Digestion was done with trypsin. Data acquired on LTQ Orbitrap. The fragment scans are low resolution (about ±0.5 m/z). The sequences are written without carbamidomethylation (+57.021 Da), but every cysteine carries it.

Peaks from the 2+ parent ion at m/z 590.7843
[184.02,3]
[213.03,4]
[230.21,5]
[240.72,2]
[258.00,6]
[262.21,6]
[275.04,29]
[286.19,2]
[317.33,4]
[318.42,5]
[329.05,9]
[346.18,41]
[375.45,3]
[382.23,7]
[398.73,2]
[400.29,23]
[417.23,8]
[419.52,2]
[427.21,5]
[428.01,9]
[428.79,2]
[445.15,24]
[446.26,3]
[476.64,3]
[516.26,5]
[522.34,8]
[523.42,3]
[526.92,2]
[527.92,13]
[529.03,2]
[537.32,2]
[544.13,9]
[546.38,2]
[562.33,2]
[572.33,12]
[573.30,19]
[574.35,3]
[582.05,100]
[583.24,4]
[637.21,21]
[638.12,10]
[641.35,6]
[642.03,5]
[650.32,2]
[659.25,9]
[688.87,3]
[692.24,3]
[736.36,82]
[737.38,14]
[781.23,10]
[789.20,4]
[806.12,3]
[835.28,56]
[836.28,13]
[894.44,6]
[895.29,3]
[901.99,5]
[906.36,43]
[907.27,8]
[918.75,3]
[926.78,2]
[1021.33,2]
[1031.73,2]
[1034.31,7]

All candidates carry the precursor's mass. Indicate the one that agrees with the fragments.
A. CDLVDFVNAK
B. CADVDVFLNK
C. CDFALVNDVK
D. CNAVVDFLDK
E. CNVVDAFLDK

D = CNAVVDFLDK. Matches (b and y ions) = 1 for A, 2 for B, 2 for C, 14 for D and 8 for E.

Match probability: 99%
Identified fragments:
ion	m/z
y2	262.21
y4	522.34
y5	637.21
y6	736.36
y7	835.28
y8	906.36
b2	275.04
b3	346.18
b4	445.15
b5	544.13
b6	659.25
b7	806.12
b9	1034.31
b2-NH3	258.00
b3-NH3	329.05
b4-H2O	427.21
b4-NH3	428.01
b6-H2O	641.35
b7-NH3	789.20
a4	417.23
a5	516.26
precursor-H2O(2+)	582.05
b4+i	446.26
y4+i	523.42
y5+i	638.12
y6+i	737.38
y7+i	836.28
y8+i	907.27